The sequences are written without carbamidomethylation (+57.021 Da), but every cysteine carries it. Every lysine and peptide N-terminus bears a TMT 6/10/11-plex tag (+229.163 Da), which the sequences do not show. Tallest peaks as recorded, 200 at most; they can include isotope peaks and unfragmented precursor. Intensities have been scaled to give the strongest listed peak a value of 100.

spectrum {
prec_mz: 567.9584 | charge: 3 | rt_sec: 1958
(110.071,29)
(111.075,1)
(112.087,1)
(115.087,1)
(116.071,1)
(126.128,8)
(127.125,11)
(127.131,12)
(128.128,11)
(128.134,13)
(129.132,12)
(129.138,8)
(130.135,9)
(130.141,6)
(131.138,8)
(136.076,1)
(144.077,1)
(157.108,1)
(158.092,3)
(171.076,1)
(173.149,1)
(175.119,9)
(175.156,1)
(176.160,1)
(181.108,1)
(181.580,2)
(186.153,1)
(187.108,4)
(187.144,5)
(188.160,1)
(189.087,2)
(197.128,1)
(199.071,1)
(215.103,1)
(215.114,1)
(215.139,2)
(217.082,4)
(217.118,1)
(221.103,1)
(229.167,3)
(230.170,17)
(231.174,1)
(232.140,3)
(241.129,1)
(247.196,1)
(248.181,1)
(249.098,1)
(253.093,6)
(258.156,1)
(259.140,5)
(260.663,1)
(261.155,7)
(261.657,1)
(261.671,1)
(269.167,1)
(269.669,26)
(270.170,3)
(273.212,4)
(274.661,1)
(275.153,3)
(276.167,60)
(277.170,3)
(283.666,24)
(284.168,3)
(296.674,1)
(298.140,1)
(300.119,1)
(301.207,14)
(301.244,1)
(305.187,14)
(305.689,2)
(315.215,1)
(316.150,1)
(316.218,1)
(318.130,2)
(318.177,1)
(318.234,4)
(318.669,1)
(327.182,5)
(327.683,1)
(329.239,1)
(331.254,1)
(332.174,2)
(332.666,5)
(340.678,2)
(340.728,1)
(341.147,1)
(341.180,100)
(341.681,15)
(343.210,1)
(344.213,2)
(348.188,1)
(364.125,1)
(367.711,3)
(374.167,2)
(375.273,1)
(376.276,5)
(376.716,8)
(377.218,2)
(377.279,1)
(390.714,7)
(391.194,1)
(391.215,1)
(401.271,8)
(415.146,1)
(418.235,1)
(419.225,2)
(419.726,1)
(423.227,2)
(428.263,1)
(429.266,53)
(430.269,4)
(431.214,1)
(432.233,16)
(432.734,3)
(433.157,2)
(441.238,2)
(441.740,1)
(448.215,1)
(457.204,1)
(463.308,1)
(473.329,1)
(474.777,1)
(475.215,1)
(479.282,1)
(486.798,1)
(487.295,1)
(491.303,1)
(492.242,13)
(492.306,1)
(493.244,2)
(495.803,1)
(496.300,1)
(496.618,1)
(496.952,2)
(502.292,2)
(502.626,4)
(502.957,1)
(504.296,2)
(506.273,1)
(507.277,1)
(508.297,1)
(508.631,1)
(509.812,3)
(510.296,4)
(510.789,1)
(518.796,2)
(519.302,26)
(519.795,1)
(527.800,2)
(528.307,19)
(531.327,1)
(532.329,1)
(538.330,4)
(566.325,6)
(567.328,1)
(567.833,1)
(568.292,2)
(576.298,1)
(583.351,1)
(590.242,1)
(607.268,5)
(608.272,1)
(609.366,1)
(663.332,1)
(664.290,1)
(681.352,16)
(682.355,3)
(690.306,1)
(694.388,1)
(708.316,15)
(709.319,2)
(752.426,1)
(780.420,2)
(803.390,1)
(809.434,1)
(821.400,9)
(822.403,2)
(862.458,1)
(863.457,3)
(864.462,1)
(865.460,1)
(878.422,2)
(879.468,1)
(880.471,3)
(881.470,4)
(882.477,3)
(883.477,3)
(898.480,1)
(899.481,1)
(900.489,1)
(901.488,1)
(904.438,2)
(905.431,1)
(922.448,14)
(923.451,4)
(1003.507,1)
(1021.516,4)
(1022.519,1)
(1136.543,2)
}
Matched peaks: 175.119 [y1], 276.167 [y2], 391.194 [y3], 492.242 [y4], 607.268 [y5], 708.316 [y6], 821.400 [y7], 922.448 [y8], 1021.516 [y9], 1136.543 [y10], 301.207 [b1], 429.266 [b2], 566.325 [b3], 283.666 [b3^2], 681.352 [b4], 341.180 [b4^2], 780.420 [b5], 390.714 [b5^2], 881.470 [b6], 441.238 [b6^2], 157.108 [y1-18], 158.092 [y1-17], 258.156 [y2-18], 259.140 [y2-17], 374.167 [y3-17], 475.215 [y4-17], 590.242 [y5-17], 690.306 [y6-18], 803.390 [y7-18], 904.438 [y8-18], 1003.507 [y9-18], 274.661 [b3-18^2], 275.153 [b3-17^2], 332.174 [b4-18^2], 332.666 [b4-17^2], 863.457 [b6-18], 432.233 [b6-18^2], 273.212 [a1], 401.271 [a2], 538.330 [a3], 752.426 [a5], 187.108 [int(DV-28)], 187.144 [int(TL-28)], 189.087 [int(TD-28)], 197.128 [int(TL-18)], 199.071 [int(TD-18)], 215.103 [int(DV)], 215.139 [int(TL)], 217.082 [int(TD)], 253.093 [int(HD)], 298.140 [int(DVT-18)], 300.119 [int(TDT-18)], 316.150 [int(DVT)], 318.130 [int(TDT)], 431.214 [int(TLTD)], 433.157 [int(TDTD)], 110.071 [immonium H], 112.087 [immonium R-17], 230.170 [cleaved tag], 126.128 [reporter ion], 127.125 [reporter ion], 127.131 [reporter ion], 128.128 [reporter ion], 128.134 [reporter ion], 129.132 [reporter ion], 129.138 [reporter ion], 130.135 [reporter ion], 130.141 [reporter ion], 131.138 [reporter ion], 111.075 [immonium H iso1], 231.174 [cleaved tag iso1], 277.170 [y2 iso1], 284.168 [b3^2 iso1], 341.681 [b4^2 iso1], 391.215 [b5^2 iso1], 430.269 [b2 iso1], 432.734 [b6-18^2 iso1], 441.740 [b6^2 iso1], 493.244 [y4 iso1], 567.328 [b3 iso1], 608.272 [y5 iso1], 682.355 [b4 iso1], 709.319 [y6 iso1], 822.403 [y7 iso1], 864.462 [b6-18 iso1], 865.460 [b6-18 iso2], 882.477 [b6 iso1], 883.477 [b6 iso2], 923.451 [y8 iso1], 1022.519 [y9 iso1]
Assignment: AQHDVTLTDTDTR
Match probability: 99%
Modified residues: only the fixed ones | Molecular formula: C67[13C]4H117N20[15N]O27 | Monoisotopic mass: 1700.8532 Da | Bond coverage: 12 of 12 | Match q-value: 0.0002 | Taxon: Plasmodium falciparum | Order not shown by the fragments: none

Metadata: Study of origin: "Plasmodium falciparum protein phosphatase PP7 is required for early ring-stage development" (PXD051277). The sample under study is from Plasmodium falciparum 3D7. The sample: strain: 3D7 DiCre PP7-HA:loxP; material: schizonts (saponin-lysed parasite pellet); medium: RPMI 1640 with Albumax II in human erythrocytes; extract: SMOAC phosphopeptide enrichment, basic reversed-phase fractionation; tmt channels: vehicle (DMSO) vs rapamycin-induced PP7 disruption, 5 each; fraction: fraction 4. The digest was prepared with trypsin. Data were collected with HCD fragmentation on Orbitrap Eclipse.